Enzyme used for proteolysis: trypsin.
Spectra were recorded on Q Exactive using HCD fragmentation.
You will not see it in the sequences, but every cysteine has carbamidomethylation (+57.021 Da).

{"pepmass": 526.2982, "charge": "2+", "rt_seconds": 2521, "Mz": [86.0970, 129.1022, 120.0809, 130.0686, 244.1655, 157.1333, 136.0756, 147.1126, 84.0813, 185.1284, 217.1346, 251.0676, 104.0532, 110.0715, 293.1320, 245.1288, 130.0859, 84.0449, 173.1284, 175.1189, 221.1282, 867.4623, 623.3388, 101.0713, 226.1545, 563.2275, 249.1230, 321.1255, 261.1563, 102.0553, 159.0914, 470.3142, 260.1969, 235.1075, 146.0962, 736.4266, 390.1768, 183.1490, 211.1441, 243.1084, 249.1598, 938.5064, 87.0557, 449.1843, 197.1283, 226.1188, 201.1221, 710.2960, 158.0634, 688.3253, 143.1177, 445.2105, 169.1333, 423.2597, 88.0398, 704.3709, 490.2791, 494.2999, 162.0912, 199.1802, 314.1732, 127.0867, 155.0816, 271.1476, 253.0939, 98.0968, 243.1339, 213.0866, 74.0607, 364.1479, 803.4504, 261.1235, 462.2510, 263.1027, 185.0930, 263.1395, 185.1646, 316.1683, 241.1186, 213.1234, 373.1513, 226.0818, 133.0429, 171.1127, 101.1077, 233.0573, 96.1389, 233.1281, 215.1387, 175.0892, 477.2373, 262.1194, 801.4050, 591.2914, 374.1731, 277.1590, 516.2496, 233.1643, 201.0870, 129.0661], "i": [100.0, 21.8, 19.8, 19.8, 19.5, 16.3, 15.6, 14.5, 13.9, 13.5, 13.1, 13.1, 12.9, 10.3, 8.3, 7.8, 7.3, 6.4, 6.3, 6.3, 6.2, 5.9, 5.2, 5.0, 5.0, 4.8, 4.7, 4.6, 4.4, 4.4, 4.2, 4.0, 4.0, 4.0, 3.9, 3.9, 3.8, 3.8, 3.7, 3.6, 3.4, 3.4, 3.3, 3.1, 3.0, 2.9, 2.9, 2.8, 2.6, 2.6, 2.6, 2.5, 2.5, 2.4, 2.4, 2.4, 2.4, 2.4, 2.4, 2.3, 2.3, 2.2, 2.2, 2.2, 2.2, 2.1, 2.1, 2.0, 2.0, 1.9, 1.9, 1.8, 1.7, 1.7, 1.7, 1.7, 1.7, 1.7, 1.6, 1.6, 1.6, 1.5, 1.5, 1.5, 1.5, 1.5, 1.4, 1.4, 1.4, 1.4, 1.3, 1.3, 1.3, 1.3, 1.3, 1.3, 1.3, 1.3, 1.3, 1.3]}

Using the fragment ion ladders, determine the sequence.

For the precursor at m/z 526.2982 in charge state 2+, the neutral mass is 1050.582 Da.

y fragments, read from the C-terminus, starting with one water and one proton (19.018):
y1 147.1126: +128.0948 = K
y2 260.1969: +113.0843 = L/I
y3 423.2597: +163.0628 = Y
y4 494.2999: +71.0402 = A
y5 623.3388: +129.0389 = E
y6 736.4266: +113.0878 = L/I
y7 867.4623: +131.0357 = M
y8 938.5064: +71.0441 = A
Interval from the last y ion to the full peptide (MH+): 113.08 = L/I

The b series goes from the N-terminus, and its starting value is a proton (1.007):
b2 185.1284: +184.1211 = perhaps A + L/I (order unknown)
b3 316.1683: +131.0399 = M

IAMIEAYLK is the matched peptide, and its calculated mass is 1050.578 Da. Telling L from I takes more than these masses.

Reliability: 99%
Fragment annotation: 84.0449 imm(E-H2O), 84.0813 imm(K-NH3), 86.0970 imm(L/I), 101.1077 imm(K), 102.0553 imm(E), 104.0532 imm(M), 129.1022 y1-H2O, 130.0859 y1-NH3, 136.0756 imm(Y), 147.1126 y1, 157.1333 a2, 185.1284 b2, 260.1969 y2, 314.1732 int IEA, 316.1683 b3, 364.1479 int EAY, 374.1731 int MIE, 423.2597 y3, 445.2105 int AMIE, 477.2373 int IEAY, 494.2999 y4, 623.3388 y5, 736.4266 y6, 867.4623 y7, 938.5064 y8